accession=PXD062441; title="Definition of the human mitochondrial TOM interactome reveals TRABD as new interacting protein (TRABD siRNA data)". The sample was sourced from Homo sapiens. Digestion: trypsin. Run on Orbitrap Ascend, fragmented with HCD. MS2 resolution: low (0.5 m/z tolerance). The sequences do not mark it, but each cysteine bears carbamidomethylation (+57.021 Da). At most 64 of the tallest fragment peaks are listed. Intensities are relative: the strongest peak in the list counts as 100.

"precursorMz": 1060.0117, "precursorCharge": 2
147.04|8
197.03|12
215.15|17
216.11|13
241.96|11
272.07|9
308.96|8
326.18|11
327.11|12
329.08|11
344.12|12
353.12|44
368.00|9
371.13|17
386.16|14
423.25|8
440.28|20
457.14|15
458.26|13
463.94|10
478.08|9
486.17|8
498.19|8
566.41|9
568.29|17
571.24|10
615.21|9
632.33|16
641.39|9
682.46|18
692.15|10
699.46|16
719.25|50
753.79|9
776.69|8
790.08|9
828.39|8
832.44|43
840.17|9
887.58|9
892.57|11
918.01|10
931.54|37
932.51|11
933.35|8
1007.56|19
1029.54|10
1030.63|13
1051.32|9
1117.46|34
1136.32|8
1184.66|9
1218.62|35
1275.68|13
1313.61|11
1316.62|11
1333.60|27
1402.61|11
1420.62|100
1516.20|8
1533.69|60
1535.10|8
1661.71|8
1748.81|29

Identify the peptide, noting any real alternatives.
* ELQSQISDTSVVLSMDNSR[Label:13C(6)15N(4)], very strong

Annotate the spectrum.
1420.62 y13, 1533.69 y14, 719.25 y6, 353.12 b3-H2O, 832.44 y7, 931.54 y8, 1218.62 y11, 1117.46 y10, 1748.81 y16, 1333.60 y12, 440.28 b4-H2O, 682.46 b6-NH3, 568.29 b5-H2O, 371.13 b3, 215.15 a2, 632.33 y5, 699.46 b6, 386.16 y3, 1030.63 y9, 1402.61 y13-H2O, 932.51 y8 M+1, 1316.62 y12-NH3, 615.21 y5-NH3, 1051.32 precursor-H2O^2+, 272.07 y2, 1661.71 y15

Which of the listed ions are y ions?
y2, y3, y5, y6, y7, y8, y9, y10, y11, y12, y13, y14, y15 and y16.

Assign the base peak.
The peak at m/z 1420.62 belongs to y13, i.e. the last 13 residues (SDTSVVLSMDNSR), charge 1+.

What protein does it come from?
Keratin, type II cytoskeletal 7 (KRT7, P08729), residues 235 to 253; number of other genes with the same peptide: 1.

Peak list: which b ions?
b3 and b6.